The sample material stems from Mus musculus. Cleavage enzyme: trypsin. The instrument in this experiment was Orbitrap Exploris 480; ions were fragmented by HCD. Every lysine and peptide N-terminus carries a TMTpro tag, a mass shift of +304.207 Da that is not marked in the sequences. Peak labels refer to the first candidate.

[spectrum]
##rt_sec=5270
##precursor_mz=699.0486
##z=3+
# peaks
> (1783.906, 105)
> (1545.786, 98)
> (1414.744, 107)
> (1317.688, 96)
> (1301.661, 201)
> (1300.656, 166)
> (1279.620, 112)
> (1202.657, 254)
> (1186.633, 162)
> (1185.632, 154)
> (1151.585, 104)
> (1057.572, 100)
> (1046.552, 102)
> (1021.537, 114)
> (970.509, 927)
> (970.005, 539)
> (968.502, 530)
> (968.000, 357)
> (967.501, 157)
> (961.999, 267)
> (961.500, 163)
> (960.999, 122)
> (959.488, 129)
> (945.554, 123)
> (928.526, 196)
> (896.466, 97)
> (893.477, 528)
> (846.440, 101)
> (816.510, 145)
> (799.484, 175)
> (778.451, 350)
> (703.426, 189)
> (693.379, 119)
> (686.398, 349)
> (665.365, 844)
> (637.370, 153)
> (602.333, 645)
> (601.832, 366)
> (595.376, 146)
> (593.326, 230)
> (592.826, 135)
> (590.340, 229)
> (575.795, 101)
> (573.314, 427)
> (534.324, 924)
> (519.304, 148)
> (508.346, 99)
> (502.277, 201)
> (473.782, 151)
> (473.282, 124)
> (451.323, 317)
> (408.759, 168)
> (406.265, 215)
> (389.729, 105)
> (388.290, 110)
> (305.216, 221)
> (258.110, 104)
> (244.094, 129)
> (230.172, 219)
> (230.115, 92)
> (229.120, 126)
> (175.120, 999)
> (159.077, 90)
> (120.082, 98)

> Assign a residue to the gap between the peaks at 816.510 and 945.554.
A gap of 129.044 fits glutamate (E), residue mass 129.043.

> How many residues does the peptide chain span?
Length: 15 residues.

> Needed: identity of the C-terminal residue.
Residue: arginine (R).

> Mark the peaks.
mz,ion
175.12,y(1) +R
519.30,y(4) +STR
590.34,y(5) +A
703.43,y(6) +L
816.51,y(7) +L
408.76,y(7)++
945.55,y(8) +E
473.28,y(8)++
1202.66,y(10) +QE
601.83,y(10)++
1317.69,y(11) +D
406.27,b(1) +T
534.32,b(2) +Q
665.37,b(3) +M
778.45,b(4) +L
893.48,b(5) +D
1021.54,b(6) +Q
1279.62,b(8) +EE
502.28,y(4)-NH3
573.31,y(5)-NH3
686.40,y(6)-NH3
799.48,y(7)-NH3
928.53,y(8)-NH3
1057.57,y(9)-NH3
1185.63,y(10)-NH3
592.83,y(10)-H2O++
1300.66,y(11)-NH3
637.37,a(3)
159.08,AS internal
229.12,LD internal
230.12,QE-CO internal
244.09,DQ internal
258.11,QE internal
305.22,cleaved tag
1186.63,y(10)-NH3 isotope
1301.66,y(11)-NH3 isotope

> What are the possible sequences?
TQMLDQEELLASTRR 99%

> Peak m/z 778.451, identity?
m/z 778.451, ion b(4), the first 4 residues (TQML), charge 1+.

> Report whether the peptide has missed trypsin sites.
1 found, after R14.

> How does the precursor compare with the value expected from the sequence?
The mass error is +8.4 ppm, as the calculated m/z is 699.0427.

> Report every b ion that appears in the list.
b1, b2, b3, b4, b5, b6 and b8.